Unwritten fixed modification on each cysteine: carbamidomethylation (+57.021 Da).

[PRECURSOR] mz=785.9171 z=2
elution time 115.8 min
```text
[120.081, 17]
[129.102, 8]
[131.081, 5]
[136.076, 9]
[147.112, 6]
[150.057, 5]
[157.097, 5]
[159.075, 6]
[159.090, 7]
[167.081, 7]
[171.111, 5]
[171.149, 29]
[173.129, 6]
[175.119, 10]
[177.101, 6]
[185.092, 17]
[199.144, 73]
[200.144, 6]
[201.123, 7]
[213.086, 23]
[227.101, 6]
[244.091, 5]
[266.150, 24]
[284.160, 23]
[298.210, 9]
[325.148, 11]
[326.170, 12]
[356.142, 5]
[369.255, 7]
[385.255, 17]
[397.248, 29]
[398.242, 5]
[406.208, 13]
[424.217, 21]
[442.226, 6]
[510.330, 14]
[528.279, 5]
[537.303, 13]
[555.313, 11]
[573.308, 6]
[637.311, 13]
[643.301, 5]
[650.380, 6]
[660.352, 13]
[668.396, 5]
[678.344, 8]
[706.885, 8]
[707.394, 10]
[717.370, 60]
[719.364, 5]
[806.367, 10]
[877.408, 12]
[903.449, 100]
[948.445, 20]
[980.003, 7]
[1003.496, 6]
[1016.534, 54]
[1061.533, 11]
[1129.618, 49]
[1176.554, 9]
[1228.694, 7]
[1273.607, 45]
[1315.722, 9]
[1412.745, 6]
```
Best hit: SAPSVLIWGSGMPLR (0.90)
Modified residues: none
Monoisotopic mass: 1569.8337 Da
Error: -9.0 ppm
Bonds covered: 11 of 14
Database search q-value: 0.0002
Source protein: GDP-L-fucose synthase (fcl, Q1ML33)
Residues: 202-216
Precursor neutral mass: 1569.820 Da
Residues whose order the peaks leave open: S1-A2, G11-M12, P13-L14
Ions assigned: 175.119 (y1+), 385.255 (y3+), 573.308 (y5+), 660.352 (y6+), 717.370 (y7+), 903.449 (y8+), 1016.534 (y9+), 1129.618 (y10+), 1228.694 (y11+), 1315.722 (y12+), 1412.745 (y13+), 706.885 (y13++), 159.075 (b2+), 442.226 (b5+), 555.313 (b6+), 668.396 (b7+), 325.148 (b4-H2O+), 424.217 (b5-H2O+), 537.303 (b6-H2O+), 650.380 (b7-H2O+), 131.081 (a2+), 157.097 (internal-PS-CO), 167.081 (internal-PS-H2O), 185.092 (internal-PS), 266.150 (internal-PSV-H2O), 284.160 (internal-PSV), 510.330 (internal-PSVLI), 159.090 (W immonium)

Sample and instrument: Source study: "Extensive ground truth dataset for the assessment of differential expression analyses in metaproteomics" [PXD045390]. Proteolytic enzyme: trypsin. Note that the data were acquired on Orbitrap Exploris 480 with HCD fragmentation.